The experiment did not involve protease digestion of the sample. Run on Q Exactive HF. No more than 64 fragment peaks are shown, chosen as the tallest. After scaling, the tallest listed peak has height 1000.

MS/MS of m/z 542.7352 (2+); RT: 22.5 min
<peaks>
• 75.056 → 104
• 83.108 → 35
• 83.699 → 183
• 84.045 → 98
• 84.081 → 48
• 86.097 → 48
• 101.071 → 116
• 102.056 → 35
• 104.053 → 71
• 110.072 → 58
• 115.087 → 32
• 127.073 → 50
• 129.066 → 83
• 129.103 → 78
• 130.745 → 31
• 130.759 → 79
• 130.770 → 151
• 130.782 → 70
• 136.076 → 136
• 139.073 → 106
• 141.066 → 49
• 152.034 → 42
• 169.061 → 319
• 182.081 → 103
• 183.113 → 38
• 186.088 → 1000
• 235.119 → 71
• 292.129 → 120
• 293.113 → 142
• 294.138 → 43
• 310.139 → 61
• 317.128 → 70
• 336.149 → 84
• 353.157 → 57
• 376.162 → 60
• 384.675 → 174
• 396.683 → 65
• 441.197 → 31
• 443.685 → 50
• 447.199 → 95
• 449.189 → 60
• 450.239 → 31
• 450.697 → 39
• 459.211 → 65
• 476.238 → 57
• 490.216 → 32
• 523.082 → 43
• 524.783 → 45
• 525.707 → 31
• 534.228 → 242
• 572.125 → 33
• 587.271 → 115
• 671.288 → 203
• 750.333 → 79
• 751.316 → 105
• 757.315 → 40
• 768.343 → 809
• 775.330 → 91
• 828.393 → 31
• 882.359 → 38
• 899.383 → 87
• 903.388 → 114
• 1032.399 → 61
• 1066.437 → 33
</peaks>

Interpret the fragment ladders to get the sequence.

In neutral form, the 2+ precursor at m/z 542.7352 has a mass of 1083.456 Da.

For the y series, read from the C-terminus and start from water plus a proton (19.018):
y1 182.081: +163.063 = Y
y2 310.139: +128.058 = Q
y3 447.199: +137.060 = H
y4 534.228: +87.029 = S
y5 671.288: +137.060 = H
y6 768.343: +97.055 = P
y7 899.383: +131.040 = M
From: last y ion; to: whole peptide (MH+); difference: 185.08 = a gap (could be A + N, or G + Q, in either order)

b ladder, starting at 1.007 for a proton, read from the N-terminus:
b2 186.088: +185.081 = a gap (could be A + N, or G + Q, in either order)
b3 317.128: +131.040 = M
b 775.330: +458.202 = unidentified residues
b 903.388: +128.058 = Q
From: last b ion; to: whole peptide (MH+ - H2O); difference: 163.06 = Y

Reading, N- to C-terminus: [185.081 Da]MPHSHQY (unresolved stretches are given as masses).

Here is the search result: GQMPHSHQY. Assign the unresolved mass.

- GQ: calculated 185.080, observed 185.081
The whole peptide comes to 1083.456 Da, against 1083.456 measured.

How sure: 0.99
Annotation:
* 84.045 = imm. Q-NH3
* 101.071 = imm. Q
* 104.053 = imm. M
* 110.072 = imm. H
* 136.076 = imm. Y
* 169.061 = b2-NH3
* 182.081 = y1
* 186.088 = b2
* 235.119 = int. PH
* 292.129 = y2-H2O
* 293.113 = y2-NH3
* 310.139 = y2
* 317.128 = b3
* 336.149 = y5^2
* 353.157 = int. SHQ
* 376.162 = y6-NH3^2
* 384.675 = y6^2
* 443.685 = b8-NH3^2
* 447.199 = y3
* 459.211 = int. PHSH
* 490.216 = int. HSHQ
* 534.228 = y4
* 587.271 = int. PHSHQ
* 671.288 = y5
* 750.333 = y6-H2O
* 751.316 = y6-NH3
* 757.315 = b7-H2O
* 768.343 = y6
* 775.330 = b7
* 882.359 = y7-NH3
* 899.383 = y7
* 903.388 = b8